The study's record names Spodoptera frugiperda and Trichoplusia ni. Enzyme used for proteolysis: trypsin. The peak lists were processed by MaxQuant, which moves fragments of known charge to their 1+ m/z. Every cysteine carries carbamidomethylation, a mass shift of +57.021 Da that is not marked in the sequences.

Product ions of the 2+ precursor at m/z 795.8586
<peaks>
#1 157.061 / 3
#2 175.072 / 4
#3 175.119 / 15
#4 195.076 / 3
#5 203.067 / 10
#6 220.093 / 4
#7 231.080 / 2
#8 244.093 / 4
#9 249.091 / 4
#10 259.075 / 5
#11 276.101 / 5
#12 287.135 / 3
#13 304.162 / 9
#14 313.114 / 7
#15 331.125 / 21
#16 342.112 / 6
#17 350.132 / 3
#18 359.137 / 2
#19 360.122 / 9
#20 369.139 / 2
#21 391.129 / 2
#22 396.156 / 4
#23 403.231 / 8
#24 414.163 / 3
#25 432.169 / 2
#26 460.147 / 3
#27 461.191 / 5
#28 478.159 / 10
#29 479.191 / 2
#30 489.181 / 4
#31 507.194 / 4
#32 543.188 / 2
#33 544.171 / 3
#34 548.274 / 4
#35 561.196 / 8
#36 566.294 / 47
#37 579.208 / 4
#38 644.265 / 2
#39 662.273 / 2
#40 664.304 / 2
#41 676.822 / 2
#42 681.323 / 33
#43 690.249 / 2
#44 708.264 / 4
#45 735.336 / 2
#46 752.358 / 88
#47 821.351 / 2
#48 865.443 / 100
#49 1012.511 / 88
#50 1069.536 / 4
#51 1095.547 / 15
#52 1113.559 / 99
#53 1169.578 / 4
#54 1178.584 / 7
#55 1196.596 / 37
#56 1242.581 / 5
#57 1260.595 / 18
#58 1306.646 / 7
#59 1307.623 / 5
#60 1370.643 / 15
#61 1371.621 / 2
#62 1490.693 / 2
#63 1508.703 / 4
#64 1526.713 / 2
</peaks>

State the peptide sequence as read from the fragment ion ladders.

From precursor m/z 795.8586 and charge 2+, the neutral mass comes to 1589.703 Da.

The y ions, taken from the C-terminus, build up from water plus a proton (19.018):
y1 175.119: +156.101 = R
y2 304.162: +129.043 = E
y3 403.231: +99.069 = V
y4 566.294: +163.063 = Y
y5 681.323: +115.029 = D
y6 752.358: +71.035 = A
y7 865.443: +113.085 = L/I
y8 1012.511: +147.068 = F
y9 1113.559: +101.048 = T
y10 1260.595: +147.036 = M(+15.99)
Last y ion to MH+: 330.11 = a gap of unknown composition

b series, read from the N-terminus, starting from a proton (1.007):
b2 203.067: +202.060 = tentatively A + M, or D + S, order unknown
b3 331.125: +128.058 = Q
b4 478.159: +147.034 = M(+15.99)
b5 579.208: +101.049 = T

The steps fix {202.060}QM[Oxidation]TFLADYVER, where a mass stands for residues that they leave open. Read L as L or I.

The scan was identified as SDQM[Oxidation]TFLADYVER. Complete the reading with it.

- SD: calculated 202.059, observed 202.060
Peptide mass: 1589.703 Da (calculated).

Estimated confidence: near certain
Explained peaks: 175.12 [y_1], 304.16 [y_2], 403.23 [y_3], 566.29 [y_4], 681.32 [y_5], 752.36 [y_6], 865.44 [y_7], 1012.51 [y_8], 1113.56 [y_9], 1260.60 [y_10], 203.07 [b_2], 331.13 [b_3], 478.16 [b_4], 579.21 [b_5], 287.14 [y_2-NH3], 735.34 [y_6-NH3], 1095.55 [y_9-H2O], 1196.60 [y_10-CH4SO], 1242.58 [y_10-H2O], 1370.64 [y_11-H2O], 1371.62 [y_11-NH3], 313.11 [b_3-H2O], 414.16 [b_4-CH4SO], 460.15 [b_4-H2O], 561.20 [b_5-H2O], 708.26 [b_6-H2O], 821.35 [b_7-H2O], 175.07 [a_2], 231.08 [M[Oxidation]T-H2O internal], 244.09 [DQ internal], 249.09 [M[Oxidation]T internal], 276.10 [QM[Oxidation] internal], 391.13 [DQM[Oxidation] internal], 396.16 [M[Oxidation]TF internal]